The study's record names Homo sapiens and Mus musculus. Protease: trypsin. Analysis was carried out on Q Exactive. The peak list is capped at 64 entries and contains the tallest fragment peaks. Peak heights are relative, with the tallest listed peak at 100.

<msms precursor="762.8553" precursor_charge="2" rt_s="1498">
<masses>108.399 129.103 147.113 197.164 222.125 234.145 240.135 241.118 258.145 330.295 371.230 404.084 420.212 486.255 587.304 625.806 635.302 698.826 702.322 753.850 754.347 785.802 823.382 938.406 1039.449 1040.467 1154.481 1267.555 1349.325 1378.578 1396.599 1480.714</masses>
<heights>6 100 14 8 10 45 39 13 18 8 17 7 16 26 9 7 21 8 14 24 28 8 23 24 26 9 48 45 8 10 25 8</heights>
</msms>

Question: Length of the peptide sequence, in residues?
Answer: It has 14 residues.

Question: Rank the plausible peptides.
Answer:
  KEIDTDSTSQGESK [high, 99%]

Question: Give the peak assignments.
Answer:
147.11 → y1
234.15 → y2
420.21 → y4
635.30 → y6
823.38 → y8
938.41 → y9
1039.45 → y10
1154.48 → y11
1267.56 → y12
1396.60 → y13
258.15 → b2
371.23 → b3
486.26 → b4
587.30 → b5
702.32 → b6
1378.58 → b13
129.10 → y1-H2O
240.14 → b2-H2O
241.12 → b2-NH3
753.85 → parent-H2O++
754.35 → parent-NH3++